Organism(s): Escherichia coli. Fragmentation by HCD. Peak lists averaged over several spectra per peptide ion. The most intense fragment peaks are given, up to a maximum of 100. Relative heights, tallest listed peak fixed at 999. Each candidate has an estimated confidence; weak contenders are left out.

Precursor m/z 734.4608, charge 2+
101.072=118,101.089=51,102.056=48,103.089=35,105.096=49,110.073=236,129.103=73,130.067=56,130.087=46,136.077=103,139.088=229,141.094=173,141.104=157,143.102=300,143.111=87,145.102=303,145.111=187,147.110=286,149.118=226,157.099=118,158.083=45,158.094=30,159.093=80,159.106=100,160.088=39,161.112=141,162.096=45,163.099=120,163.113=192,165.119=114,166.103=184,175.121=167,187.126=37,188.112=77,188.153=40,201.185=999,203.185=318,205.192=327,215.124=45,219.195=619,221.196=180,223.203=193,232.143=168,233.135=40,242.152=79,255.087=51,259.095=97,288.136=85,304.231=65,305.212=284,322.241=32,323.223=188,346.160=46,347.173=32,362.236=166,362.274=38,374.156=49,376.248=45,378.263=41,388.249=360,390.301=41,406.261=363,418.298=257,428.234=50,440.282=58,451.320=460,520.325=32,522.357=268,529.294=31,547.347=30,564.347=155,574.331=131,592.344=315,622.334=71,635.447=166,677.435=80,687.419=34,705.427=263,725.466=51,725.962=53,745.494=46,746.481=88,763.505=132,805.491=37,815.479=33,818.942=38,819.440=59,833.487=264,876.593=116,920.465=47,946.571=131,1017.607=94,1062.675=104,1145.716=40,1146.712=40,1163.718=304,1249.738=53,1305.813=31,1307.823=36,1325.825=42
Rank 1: (+304.21)-TWIQLAK(+304.21), probability 99%
Modified residues: an iTRAQ 8-plex tag on the N-terminus and an iTRAQ 8-plex tag on K7
Theoretical neutral mass: 1466.9071 Da
Matched intensity: 29%
Bond coverage: 6 of 6
Protein: N-methyl-L-tryptophan oxidase (solA, P40874)
Location: 154-160
Residues whose order the peaks leave open: none
Labelled peaks: 451.320 (y1); 522.357 (y2); 635.447 (y3); 763.505 (y4); 876.593 (y5); 1062.675 (y6); 406.261 (b1); 592.344 (b2); 705.427 (b3); 833.487 (b4); 946.571 (b5); 1017.607 (b6); 745.494 (y4-18); 746.481 (y4-17); 574.331 (b2-18); 687.419 (b3-18); 815.479 (b4-18); 378.263 (a1); 564.347 (a2); 677.435 (a3); 805.491 (a4); 725.466 (precursor-18^2); 725.962 (precursor-17^2); 428.234 (int WIQ); 101.072 (immonium Q); 159.093 (immonium W); 305.212 (intact tag)